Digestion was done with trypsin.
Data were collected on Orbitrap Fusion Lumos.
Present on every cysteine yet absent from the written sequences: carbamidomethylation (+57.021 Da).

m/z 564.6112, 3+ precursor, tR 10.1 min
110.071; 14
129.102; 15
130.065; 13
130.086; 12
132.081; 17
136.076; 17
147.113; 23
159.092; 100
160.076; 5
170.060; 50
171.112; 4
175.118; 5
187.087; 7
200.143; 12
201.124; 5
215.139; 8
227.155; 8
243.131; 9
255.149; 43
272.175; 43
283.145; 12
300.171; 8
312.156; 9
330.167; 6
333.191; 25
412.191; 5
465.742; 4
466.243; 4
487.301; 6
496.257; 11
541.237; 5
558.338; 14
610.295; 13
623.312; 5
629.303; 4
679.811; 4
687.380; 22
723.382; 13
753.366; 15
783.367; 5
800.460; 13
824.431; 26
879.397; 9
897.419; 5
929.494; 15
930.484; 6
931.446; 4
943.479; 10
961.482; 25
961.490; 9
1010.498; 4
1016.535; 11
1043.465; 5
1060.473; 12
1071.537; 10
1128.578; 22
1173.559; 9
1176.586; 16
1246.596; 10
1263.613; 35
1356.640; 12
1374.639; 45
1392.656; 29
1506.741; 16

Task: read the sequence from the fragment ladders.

A precursor at m/z 564.6112 with charge 3+ means a neutral mass of 1690.812 Da.

y-ion ladder, read starting at the C-terminus, from H2O plus a proton (19.018):
y1 147.113: +128.095 = K
y2 333.191: +186.078 = W
y3 496.257: +163.066 = Y
y4 610.295: +114.038 = N
y5 723.382: +113.087 = L/I
y6 824.431: +101.049 = T
y7 961.490: +137.059 = H
y9 1176.586: +215.096 = a mass that would fit N + T, or Q + S
y10 1263.613: +87.027 = S
y11 1392.656: +129.043 = E
Between the last y ion and the whole peptide (MH+): 299.16 = a mass that would fit L/I + W

Reading, N- to C-terminus: <299.16>ES<215.096>HTLNYWK (unresolved stretches are given as masses). I and L are not distinguished.

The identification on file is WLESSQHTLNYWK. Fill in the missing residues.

WL weighs 299.163, for the gap of 299.16.
SQ weighs 215.091, for the gap of 215.096.
The peptide's calculated mass is 1690.810 Da.

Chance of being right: 0.99
Annotation: 110.071 immonium H, 129.102 y1-H2O, 130.086 y1-NH3, 136.076 immonium Y, 147.113 y1, 159.092 immonium W, 215.139 internal TL, 272.175 a2, 300.171 b2, 312.156 internal LES-H2O, 330.167 internal LES, 333.191 y2, 466.243 internal HTLN, 496.257 y3, 610.295 y4, 623.312 y10-H2O(2+), 723.382 y5, 753.366 y12(2+), 824.431 y6, 943.479 y7-H2O, 961.490 y7, 1071.537 y8-H2O, 1176.586 y9, 1246.596 y10-NH3, 1263.613 y10, 1374.639 y11-H2O, 1392.656 y11